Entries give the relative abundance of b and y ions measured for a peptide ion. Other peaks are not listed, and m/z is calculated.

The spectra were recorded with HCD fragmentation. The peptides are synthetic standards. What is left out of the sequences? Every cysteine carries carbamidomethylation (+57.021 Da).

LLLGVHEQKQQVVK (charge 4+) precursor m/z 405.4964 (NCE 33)
147.113	100	y_1
173.128	23	y_3++
227.175	31	b_2
246.181	38	y_2
375.212	11	y_9+++
562.315	77	y_9++
601.367	35	y_5
611.849	13	y_10++
640.359	90	y_11++
696.902	30	y_12++
729.462	15	y_6
857.520	20	y_7
986.563	23	y_8

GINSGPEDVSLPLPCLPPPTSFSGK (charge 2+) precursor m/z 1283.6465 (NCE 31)
204.134	2	y_2
291.166	3	y_3
372.188	1	b_4
438.235	3	y_4
525.267	3	y_5
723.367	7	y_7
770.332	2	b_8
820.420	21	y_8
869.400	4	b_9
917.473	100	y_9
956.432	3	b_10
1030.557	2	y_10
1069.516	6	b_11
1166.569	2	b_12
1190.587	2	y_11
1279.653	3	b_13
1287.640	30	y_12
1400.724	2	y_13
1497.777	32	y_14
1610.861	2	y_15
1697.893	4	y_16

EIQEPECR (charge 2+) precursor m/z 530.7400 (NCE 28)
175.119	2	y_1
243.134	7	b_2
281.126	17	y_4++
335.150	9	y_2
345.647	1	y_5++
371.193	6	b_3
409.677	13	y_6++
464.192	3	y_3
466.219	2	y_7++
500.235	3	b_4
561.245	100	y_4
690.288	36	y_5
818.346	33	y_6

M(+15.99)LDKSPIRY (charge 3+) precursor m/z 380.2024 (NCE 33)
182.081	5	y_1
261.127	5	b_2
274.663	44	y_4++
318.179	2	y_5++
338.182	31	y_2
376.154	4	b_3
382.227	3	y_6++
439.740	3	y_7++
451.266	62	y_3
504.249	1	b_4
548.319	100	y_4
591.281	2	b_5
635.351	34	y_5
763.446	4	y_6
878.473	2	y_7

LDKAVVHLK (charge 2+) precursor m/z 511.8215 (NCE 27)
147.113	18	y_1
229.118	12	b_2
260.197	18	y_2
333.719	1	y_6++
357.213	9	b_3
382.227	14	b_7++
397.256	15	y_3
397.766	100	y_7++
428.250	18	b_4
438.769	12	b_8++
455.279	55	y_8++
496.324	24	y_4
527.319	12	b_5
595.393	36	y_5
626.387	8	b_6
666.430	70	y_6
763.446	16	b_7
794.525	21	y_7
876.530	15	b_8
909.552	10	y_8